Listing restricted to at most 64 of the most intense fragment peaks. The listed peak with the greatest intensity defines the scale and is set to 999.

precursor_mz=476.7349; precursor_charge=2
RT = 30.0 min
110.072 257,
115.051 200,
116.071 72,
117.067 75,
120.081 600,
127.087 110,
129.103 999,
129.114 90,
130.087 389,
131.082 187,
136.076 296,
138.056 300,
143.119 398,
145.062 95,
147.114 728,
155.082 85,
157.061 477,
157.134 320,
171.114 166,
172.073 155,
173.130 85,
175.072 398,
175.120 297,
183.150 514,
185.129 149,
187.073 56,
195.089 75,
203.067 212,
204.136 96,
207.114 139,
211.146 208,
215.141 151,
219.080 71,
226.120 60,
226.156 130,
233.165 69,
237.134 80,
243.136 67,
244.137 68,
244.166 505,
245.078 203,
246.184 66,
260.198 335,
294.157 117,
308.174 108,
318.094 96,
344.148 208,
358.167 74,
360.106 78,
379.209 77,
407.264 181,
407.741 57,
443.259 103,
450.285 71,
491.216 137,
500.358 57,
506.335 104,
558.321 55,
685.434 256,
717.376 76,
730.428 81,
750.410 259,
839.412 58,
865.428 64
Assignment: SDDEVFIK, probability 0.99
Calculated mass: 951.4549 Da; Precursor mass error: +0.3 ppm; Intensity explained: 39%; Measured neutral mass: 951.455 Da; Stretches of unproven order: none
Peak assignments: y1 147.114 | y2 260.198 | y3 407.264 | y4 506.335 | y6 750.410 | y7 865.428 | b2 203.067 | b3 318.094 | y1-H2O 129.103 | y1-NH3 130.087 | a2 175.072 | internal DEV 344.148 | internal DDE 360.106 | internal DEVF 491.216 | Imm-F 120.081

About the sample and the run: Proteins were proteolysed with trypsin. Fragmentation = HCD.